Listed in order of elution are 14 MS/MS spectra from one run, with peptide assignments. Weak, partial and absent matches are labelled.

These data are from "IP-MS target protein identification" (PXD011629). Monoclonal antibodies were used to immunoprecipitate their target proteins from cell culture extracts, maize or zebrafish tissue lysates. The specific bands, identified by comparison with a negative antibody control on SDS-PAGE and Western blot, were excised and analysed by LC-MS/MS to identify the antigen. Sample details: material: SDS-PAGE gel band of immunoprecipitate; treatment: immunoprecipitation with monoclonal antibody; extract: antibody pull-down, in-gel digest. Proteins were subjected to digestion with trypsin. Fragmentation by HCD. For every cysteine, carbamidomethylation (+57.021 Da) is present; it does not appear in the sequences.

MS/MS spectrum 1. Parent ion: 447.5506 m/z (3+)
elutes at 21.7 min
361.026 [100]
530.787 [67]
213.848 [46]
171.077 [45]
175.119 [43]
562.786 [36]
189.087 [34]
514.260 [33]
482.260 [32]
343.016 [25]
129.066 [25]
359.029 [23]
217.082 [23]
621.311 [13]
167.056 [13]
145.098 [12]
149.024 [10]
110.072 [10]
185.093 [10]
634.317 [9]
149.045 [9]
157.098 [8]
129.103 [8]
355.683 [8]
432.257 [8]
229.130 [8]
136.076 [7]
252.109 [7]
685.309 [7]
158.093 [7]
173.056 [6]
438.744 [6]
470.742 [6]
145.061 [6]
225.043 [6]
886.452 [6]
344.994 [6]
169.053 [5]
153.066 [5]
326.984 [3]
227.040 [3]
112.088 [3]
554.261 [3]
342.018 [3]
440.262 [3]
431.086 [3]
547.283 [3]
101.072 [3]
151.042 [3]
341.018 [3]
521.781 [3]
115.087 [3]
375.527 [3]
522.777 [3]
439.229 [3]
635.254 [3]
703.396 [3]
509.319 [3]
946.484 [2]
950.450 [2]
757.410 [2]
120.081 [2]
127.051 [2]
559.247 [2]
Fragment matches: {"175.119": "y1", "685.309": "y5", "470.742": "y7++", "514.260": "y8++", "562.786": "y9++", "375.527": "y9+++", "217.082": "b2", "158.093": "y1-NH3", "621.311": "y5-CH4SO", "438.744": "y7-CH4SO++", "482.260": "y8-CH4SO++", "530.787": "y9-CH4SO++", "189.087": "a2", "440.262": "internal PSVR", "110.072": "immonium H", "112.088": "immonium R-NH3"}
Proposed peptide: TDPSVRPM(+15.99)HER - 99%
PTMs: oxidation on M8; Theoretical neutral mass: 1339.6303 Da; Mass error: -0.2 ppm; Protein match: OCIA domain-containing protein 1 (OCIAD1, Q9NX40); Observed mass: 1339.630 Da

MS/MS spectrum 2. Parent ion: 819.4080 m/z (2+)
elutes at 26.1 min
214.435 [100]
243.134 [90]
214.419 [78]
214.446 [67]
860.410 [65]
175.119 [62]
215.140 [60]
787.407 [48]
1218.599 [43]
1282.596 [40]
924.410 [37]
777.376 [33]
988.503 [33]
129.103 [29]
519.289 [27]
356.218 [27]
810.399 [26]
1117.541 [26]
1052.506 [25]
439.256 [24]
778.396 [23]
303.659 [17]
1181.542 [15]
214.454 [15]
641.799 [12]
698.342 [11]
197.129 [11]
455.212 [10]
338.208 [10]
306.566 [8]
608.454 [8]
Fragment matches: {"175.119": "y1", "519.289": "y4", "777.376": "y6", "924.410": "y7", "1052.506": "y8", "1181.542": "y9", "1282.596": "y10", "641.799": "y10++", "698.342": "y11++", "243.134": "b2", "356.218": "b3", "860.410": "y7-CH4SO", "988.503": "y8-CH4SO", "1218.599": "y10-CH4SO", "338.208": "b3-H2O", "439.256": "b4-H2O", "215.140": "a2", "787.407": "precursor-CH4SO++", "810.399": "precursor-H2O++"}
Proposed peptide: ELITEKM(+15.99)EETKDR - 99%
PTMs: oxidation on M7; Theoretical neutral mass: 1636.7978 Da; Mass error: +2.2 ppm; Protein match: Protein FAM210A (FAM210A, Q96ND0); Observed mass: 1636.801 Da

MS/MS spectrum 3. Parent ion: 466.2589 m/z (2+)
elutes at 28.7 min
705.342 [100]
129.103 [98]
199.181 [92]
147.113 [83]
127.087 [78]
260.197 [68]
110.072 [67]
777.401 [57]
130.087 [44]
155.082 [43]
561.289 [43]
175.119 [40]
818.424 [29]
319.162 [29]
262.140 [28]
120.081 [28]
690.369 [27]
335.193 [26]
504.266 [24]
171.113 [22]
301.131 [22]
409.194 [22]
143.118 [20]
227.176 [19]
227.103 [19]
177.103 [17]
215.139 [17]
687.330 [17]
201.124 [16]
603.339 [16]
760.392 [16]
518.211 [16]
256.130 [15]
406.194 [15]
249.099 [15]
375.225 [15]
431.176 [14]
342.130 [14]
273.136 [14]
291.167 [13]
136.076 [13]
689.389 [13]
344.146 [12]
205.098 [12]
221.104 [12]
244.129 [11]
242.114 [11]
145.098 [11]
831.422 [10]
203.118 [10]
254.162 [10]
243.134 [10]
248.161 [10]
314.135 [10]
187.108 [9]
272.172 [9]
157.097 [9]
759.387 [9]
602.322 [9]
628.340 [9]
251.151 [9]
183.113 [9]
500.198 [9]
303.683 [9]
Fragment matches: {"147.113": "y1", "248.161": "y2", "335.193": "y3", "561.289": "y5", "705.342": "y7", "818.424": "y8", "227.176": "b2", "129.103": "y1-H2O", "130.087": "y1-NH3", "687.330": "y7-H2O", "199.181": "a2", "314.135": "internal SPE"}
Proposed peptide: LLGSPESTK - 95%
PTMs: none; Theoretical neutral mass: 930.5022 Da; Mass error: +1.1 ppm; Protein match: Man(5)GlcNAc(2)-PP-dolichol translocation protein RFT1 (RFT1, Q96AA3); Observed mass: 930.503 Da
Probable second peptide in the scan: GPSSVEDIK (2+), giving b2 155.082, b3 242.114, y2 260.197, y3 375.225, y4 504.266, y5 603.339, y6 690.369, y7 777.401

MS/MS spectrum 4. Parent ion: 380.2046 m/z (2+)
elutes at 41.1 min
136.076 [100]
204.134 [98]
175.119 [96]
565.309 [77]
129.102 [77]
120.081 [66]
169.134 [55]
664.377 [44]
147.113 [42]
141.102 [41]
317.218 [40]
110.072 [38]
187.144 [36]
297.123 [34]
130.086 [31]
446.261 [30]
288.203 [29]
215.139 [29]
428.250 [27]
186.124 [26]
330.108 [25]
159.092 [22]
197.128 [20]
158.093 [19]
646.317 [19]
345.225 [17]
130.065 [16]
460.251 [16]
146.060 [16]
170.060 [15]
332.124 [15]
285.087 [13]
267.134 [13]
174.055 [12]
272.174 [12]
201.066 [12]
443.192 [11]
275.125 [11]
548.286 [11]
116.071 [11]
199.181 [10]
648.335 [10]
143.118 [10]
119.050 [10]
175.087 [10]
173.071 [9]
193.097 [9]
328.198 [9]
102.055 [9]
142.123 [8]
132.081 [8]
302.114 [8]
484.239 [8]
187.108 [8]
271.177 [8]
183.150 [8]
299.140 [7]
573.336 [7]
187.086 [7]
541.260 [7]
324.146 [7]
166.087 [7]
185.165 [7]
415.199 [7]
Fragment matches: no assignments
Proposed peptide: unassigned
Observed mass: 758.395 Da

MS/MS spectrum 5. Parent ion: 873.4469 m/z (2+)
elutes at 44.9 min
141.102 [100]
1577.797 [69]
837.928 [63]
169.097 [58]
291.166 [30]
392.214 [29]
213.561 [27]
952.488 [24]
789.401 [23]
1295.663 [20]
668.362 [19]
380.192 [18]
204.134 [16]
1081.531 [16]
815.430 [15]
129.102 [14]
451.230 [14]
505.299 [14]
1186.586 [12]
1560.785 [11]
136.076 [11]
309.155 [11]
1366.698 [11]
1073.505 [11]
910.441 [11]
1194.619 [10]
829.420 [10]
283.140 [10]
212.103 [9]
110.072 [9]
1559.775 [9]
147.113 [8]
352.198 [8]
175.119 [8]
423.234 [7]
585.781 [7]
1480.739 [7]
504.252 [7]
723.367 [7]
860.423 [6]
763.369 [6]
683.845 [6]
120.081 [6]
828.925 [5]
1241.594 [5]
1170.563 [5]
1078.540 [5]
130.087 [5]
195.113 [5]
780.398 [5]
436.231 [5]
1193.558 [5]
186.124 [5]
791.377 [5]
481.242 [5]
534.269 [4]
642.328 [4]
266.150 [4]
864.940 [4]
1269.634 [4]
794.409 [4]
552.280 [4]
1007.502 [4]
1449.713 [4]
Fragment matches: {"147.113": "y1", "204.134": "y2", "291.166": "y3", "392.214": "y4", "505.299": "y5", "668.362": "y6", "815.430": "y7", "952.488": "y8", "1081.531": "y9", "1194.619": "y10", "1295.663": "y11", "1366.698": "y12", "1480.739": "y13", "1577.797": "y14", "789.401": "y14++", "837.928": "y15++", "169.097": "b2", "266.150": "b3", "380.192": "b4", "451.230": "b5", "552.280": "b6", "794.409": "b8", "1078.540": "b10", "1241.594": "b11", "129.102": "y1-H2O", "130.087": "y1-NH3", "186.124": "y2-H2O", "1559.775": "y14-H2O", "780.398": "y14-H2O++", "828.925": "y15-H2O++", "829.420": "y15-NH3++", "534.269": "b6-H2O", "763.369": "b14-NH3++", "141.102": "a2", "352.198": "a4", "423.234": "a5", "864.940": "precursor-NH3++", "195.113": "internal PP", "212.103": "internal PN", "283.140": "internal PNA", "309.155": "internal PPN", "481.242": "internal TLEH", "110.072": "immonium H", "120.081": "immonium F", "136.076": "immonium Y", "1560.785": "y14-H2O isotope"}
Proposed peptide: APPNATLEHFYLTSGK - 99%
PTMs: none; Theoretical neutral mass: 1744.8784 Da; Mass error: +0.5 ppm; Protein match: Ceramide synthase 2 (CERS2, Q96G23); Observed mass: 1744.879 Da

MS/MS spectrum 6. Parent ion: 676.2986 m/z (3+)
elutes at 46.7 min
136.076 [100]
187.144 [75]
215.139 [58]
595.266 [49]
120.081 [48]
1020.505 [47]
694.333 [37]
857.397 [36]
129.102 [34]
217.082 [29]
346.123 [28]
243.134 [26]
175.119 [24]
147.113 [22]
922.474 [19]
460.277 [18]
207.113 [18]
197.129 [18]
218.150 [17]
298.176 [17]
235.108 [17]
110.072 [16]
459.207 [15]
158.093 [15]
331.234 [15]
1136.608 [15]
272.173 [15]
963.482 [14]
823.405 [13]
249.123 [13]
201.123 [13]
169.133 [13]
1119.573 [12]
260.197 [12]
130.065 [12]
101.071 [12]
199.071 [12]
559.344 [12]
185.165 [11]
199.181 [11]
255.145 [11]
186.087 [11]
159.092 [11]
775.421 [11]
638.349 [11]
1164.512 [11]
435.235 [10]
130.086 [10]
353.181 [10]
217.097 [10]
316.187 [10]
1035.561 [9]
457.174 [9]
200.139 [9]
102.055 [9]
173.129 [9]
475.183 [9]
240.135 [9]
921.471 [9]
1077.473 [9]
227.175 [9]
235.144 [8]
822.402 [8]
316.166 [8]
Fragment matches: {"175.119": "y1", "272.173": "y2", "435.235": "y3", "595.266": "y4", "694.333": "y5", "857.397": "y6", "1077.473": "y8", "1164.512": "y9", "158.093": "y1-NH3", "255.145": "y2-NH3", "475.183": "b4-H2O", "102.055": "a1", "249.123": "a2", "459.207": "internal SELE", "101.071": "immonium Q", "120.081": "immonium F", "136.076": "immonium Y"}
Proposed peptide: EFSELEQSGYYVCYPR - 98%
PTMs: only the fixed ones; Theoretical neutral mass: 2025.8778 Da; Mass error: -1.9 ppm; Protein match: T-cell surface glycoprotein CD3 epsilon chain (CD3E, P07766); Observed mass: 2025.874 Da

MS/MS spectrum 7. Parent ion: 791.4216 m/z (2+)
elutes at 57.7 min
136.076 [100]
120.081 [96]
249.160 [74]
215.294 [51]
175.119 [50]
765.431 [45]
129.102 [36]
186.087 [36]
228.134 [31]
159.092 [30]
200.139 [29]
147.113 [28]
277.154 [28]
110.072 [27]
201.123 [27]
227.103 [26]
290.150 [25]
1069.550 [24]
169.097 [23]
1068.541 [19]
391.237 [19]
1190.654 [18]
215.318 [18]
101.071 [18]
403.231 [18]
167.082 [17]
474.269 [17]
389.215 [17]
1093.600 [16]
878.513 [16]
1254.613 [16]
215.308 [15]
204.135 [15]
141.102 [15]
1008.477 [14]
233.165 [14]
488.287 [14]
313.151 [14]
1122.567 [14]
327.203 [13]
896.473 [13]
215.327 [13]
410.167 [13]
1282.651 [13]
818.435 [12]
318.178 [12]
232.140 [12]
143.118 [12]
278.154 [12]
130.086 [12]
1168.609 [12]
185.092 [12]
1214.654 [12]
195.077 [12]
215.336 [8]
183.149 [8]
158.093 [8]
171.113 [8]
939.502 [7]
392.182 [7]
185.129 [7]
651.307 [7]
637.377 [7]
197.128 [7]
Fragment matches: no assignments
Proposed peptide: unassigned
Observed mass: 1580.829 Da

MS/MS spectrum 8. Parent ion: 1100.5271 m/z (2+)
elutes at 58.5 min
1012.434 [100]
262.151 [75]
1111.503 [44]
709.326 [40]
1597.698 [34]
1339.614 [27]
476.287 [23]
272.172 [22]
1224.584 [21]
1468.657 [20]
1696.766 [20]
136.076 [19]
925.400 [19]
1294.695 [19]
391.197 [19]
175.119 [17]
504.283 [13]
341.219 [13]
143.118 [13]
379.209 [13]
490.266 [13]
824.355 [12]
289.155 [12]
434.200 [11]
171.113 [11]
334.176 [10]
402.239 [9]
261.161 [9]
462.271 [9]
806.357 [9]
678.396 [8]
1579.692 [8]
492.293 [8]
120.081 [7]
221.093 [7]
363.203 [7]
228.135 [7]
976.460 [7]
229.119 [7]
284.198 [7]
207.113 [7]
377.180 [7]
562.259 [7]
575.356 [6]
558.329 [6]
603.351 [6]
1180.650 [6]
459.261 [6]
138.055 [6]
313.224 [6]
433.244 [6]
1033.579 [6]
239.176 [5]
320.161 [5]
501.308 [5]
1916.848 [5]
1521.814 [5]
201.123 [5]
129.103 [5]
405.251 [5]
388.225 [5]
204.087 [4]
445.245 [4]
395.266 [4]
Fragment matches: {"175.119": "y1", "262.151": "y2", "377.180": "y3", "434.200": "y4", "562.259": "y5", "709.326": "y6", "824.355": "y7", "925.400": "y8", "1012.434": "y9", "1111.503": "y10", "1224.584": "y11", "1339.614": "y12", "1468.657": "y13", "1597.698": "y14", "1696.766": "y15", "1916.848": "y17", "171.113": "b2", "284.198": "b3", "341.219": "b4", "504.283": "b5", "603.351": "b6", "976.460": "b9", "1579.692": "y14-H2O", "143.118": "a2", "313.224": "a4", "476.287": "a5", "575.356": "a6", "201.123": "internal VE-CO", "221.093": "internal GY", "229.119": "internal VE", "320.161": "internal GYV", "334.176": "internal LGY", "433.244": "internal LGYV", "120.081": "immonium F", "136.076": "immonium Y"}
Proposed peptide: GILGYVEEDLVSTDFQGDSR - 99%
PTMs: none; Theoretical neutral mass: 2199.0332 Da; Mass error: +2.9 ppm; Observed mass: 2199.040 Da

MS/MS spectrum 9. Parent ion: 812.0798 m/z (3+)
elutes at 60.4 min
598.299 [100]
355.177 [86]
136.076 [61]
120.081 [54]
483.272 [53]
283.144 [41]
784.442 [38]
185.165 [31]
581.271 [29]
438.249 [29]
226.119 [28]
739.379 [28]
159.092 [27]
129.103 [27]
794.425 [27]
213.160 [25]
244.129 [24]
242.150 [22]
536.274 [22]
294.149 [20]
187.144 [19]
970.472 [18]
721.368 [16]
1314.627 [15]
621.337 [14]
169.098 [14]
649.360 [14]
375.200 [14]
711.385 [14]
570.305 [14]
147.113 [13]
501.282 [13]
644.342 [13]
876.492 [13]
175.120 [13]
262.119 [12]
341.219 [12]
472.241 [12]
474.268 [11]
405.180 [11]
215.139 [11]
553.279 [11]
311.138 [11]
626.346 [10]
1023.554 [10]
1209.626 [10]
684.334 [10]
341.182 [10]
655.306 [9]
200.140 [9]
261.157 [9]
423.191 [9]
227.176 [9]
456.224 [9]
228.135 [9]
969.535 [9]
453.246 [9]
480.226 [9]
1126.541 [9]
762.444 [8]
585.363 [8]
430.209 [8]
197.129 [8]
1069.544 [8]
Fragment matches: {"147.113": "y1", "294.149": "y2", "423.191": "y3", "536.274": "y4", "649.360": "y5", "762.444": "y6", "876.492": "y7", "1023.554": "y8", "1209.626": "y10", "213.160": "b2", "472.241": "b5", "1126.541": "b11", "129.103": "y1-H2O", "405.180": "y3-H2O", "585.363": "y5-CH4SO", "185.165": "a2", "341.219": "internal NLL", "375.200": "internal FNL", "453.246": "internal PQNL", "655.306": "internal PQNLSD", "120.081": "immonium F"}
Proposed peptide: VLSGDPQNLSDVDAFNLLLEM(+15.99)K - 99%
PTMs: oxidation on M21; Theoretical neutral mass: 2433.2097 Da; Mass error: +3.2 ppm; Protein match: TraB domain-containing protein (TRABD, Q9H4I3); Observed mass: 2433.218 Da

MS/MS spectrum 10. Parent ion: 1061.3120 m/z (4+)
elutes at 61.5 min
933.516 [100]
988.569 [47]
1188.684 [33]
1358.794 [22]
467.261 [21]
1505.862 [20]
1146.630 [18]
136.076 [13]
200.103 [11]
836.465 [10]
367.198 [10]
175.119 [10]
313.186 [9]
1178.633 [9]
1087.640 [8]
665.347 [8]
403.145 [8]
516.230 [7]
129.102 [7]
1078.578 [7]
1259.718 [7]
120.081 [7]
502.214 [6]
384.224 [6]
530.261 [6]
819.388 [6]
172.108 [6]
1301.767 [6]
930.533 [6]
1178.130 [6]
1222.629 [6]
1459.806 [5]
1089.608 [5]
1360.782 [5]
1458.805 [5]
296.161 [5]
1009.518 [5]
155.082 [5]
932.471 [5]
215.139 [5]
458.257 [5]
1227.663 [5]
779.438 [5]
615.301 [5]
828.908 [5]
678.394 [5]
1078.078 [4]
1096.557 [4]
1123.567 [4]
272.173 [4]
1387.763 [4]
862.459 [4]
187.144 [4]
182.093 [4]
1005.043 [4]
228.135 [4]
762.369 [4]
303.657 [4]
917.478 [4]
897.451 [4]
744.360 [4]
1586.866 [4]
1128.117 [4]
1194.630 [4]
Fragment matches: no assignments
Proposed peptide: not identified
Observed mass: 4241.219 Da
A peptide near this m/z would explain some peaks: LTGEDVFGITVPLITSTTGAK (2+), giving b2 215.139, b5 516.230, b6 615.301, y7 665.347, b7 762.369, b8 819.388, b9 932.471, y10 988.569, y11 1087.640, y12 1188.684, y13 1301.767, y14 1358.794, y15 1505.862

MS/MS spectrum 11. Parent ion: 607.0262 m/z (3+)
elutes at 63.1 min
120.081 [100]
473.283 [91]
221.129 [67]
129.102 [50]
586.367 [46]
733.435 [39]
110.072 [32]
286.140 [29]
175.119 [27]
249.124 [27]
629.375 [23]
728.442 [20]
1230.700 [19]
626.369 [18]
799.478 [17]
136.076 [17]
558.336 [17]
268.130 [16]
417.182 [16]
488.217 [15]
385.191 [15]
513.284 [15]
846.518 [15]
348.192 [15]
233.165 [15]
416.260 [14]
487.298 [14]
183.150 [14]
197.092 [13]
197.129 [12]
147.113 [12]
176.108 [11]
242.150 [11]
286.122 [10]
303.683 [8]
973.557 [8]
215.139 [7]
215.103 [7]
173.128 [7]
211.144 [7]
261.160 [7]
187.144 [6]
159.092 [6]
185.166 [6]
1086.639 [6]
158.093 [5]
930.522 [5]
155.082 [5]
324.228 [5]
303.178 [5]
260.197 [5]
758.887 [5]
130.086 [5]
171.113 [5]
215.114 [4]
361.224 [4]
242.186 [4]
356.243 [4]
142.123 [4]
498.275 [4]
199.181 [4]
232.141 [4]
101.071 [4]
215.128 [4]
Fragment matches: {"175.119": "y1", "232.141": "y2", "416.260": "y4", "473.283": "y5", "586.367": "y6", "733.435": "y7", "846.518": "y8", "1230.700": "y12", "249.124": "b2", "348.192": "b3", "973.557": "b9", "1086.639": "b10", "158.093": "y1-NH3", "215.114": "y2-NH3", "221.129": "a2", "155.082": "internal PG", "171.113": "internal LG", "233.165": "internal LF-CO", "242.150": "internal LGA", "242.186": "internal LK", "261.160": "internal LF", "286.122": "internal PGM", "385.191": "internal PGMV", "498.275": "internal PGMVL", "120.081": "immonium F"}
Proposed peptide: TFVLKPGMVLFLGAIGR - 99%
PTMs: none; Theoretical neutral mass: 1818.0590 Da; Mass error: -1.2 ppm; Protein match: Nitric oxide-associated protein 1 (NOA1, Q8NC60); Observed mass: 1818.057 Da

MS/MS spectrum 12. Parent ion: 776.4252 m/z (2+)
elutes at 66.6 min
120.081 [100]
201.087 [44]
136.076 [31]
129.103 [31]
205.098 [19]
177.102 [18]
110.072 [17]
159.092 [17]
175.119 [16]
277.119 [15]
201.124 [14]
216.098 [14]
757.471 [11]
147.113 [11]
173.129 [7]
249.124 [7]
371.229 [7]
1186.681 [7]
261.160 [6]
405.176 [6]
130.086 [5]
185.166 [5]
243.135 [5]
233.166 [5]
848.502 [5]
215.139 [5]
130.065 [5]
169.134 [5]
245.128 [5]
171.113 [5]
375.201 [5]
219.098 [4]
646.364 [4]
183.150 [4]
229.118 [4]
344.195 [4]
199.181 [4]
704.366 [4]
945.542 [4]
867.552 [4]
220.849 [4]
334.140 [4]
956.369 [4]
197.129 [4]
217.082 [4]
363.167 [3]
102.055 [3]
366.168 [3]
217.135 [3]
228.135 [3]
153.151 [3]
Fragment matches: no assignments
Proposed peptide: unidentified
Observed mass: 1550.836 Da

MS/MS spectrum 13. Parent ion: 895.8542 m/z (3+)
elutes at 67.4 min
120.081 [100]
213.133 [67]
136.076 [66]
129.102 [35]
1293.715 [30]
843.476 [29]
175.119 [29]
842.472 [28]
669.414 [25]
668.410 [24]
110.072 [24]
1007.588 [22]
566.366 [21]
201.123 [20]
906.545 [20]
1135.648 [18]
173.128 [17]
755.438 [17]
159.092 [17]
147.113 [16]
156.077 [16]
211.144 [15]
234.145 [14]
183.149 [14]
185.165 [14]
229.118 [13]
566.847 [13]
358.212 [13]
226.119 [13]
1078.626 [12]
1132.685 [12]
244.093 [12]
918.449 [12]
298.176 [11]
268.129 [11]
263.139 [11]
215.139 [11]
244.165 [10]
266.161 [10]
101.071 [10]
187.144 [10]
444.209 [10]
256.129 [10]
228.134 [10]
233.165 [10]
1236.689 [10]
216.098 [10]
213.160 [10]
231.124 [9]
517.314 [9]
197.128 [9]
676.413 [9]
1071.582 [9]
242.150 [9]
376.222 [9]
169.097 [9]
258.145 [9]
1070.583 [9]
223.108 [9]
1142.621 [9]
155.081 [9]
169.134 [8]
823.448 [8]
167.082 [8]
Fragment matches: {"175.119": "y1", "906.545": "y8", "1007.588": "y9", "1078.626": "y10", "1135.648": "y11", "1236.689": "y12", "1293.715": "y13", "266.161": "b2", "676.413": "b6", "517.314": "b9++", "1132.685": "b10", "566.847": "b10++", "216.098": "internal GTG", "298.176": "internal PSL", "358.212": "internal PLF", "110.072": "immonium H", "120.081": "immonium F", "136.076": "immonium Y"}
Proposed peptide: KHPSLIPLFVFIGTGATGATLYLLR - 90%
PTMs: none; Theoretical neutral mass: 2684.5418 Da; Mass error: -0.4 ppm; Protein match: Cytochrome c oxidase subunit NDUFA4 (NDUFA4, O00483); Observed mass: 2684.541 Da

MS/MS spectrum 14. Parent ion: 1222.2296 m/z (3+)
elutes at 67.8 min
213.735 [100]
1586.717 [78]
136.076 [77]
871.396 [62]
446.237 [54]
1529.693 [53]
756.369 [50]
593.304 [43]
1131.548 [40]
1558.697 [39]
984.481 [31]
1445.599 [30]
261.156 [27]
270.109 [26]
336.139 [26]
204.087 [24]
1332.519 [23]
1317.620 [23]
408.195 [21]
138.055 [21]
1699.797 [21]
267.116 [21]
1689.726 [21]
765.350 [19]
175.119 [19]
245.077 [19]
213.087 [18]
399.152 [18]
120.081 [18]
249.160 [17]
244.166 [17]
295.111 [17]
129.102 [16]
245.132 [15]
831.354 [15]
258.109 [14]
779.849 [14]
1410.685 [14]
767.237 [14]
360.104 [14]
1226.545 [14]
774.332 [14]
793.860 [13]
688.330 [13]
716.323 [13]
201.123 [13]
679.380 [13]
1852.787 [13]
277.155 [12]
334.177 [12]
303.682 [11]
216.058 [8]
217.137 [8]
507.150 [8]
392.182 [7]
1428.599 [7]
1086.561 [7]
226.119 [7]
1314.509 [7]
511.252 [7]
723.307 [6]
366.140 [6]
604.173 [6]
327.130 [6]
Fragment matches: {"261.156": "y2", "446.237": "y4", "593.304": "y5", "756.369": "y6", "871.396": "y7", "984.481": "y8", "1131.548": "y9", "1317.620": "y11", "1529.693": "y13", "765.350": "y13++", "1586.717": "y14", "793.860": "y14++", "1699.797": "y15", "245.077": "b2", "360.104": "b3", "604.173": "b5", "767.237": "b6", "1332.519": "b11", "1445.599": "b12", "723.307": "b12++", "1558.697": "b13", "779.849": "b13++", "1689.726": "b14", "1852.787": "b15", "129.102": "y1-H2O", "1314.509": "b11-H2O", "213.087": "internal PD", "217.137": "internal IM-CO", "245.132": "internal IM", "249.160": "internal YI-CO", "267.116": "internal MY-CO", "270.109": "internal GPD", "277.155": "internal YI", "295.111": "internal MY", "327.130": "internal GPDG", "392.182": "internal DYI", "399.152": "internal PDGE", "408.195": "internal IMY", "120.081": "immonium F", "136.076": "immonium Y"}
Proposed peptide: DEDEDYIVDHTIIMYLIGPDGEFLDYFGQNK - 99%
PTMs: none; Theoretical neutral mass: 3663.6603 Da; Mass error: +1.8 ppm; Protein match: Protein SCO1 homolog, mitochondrial (SCO1, O75880); Observed mass: 3663.667 Da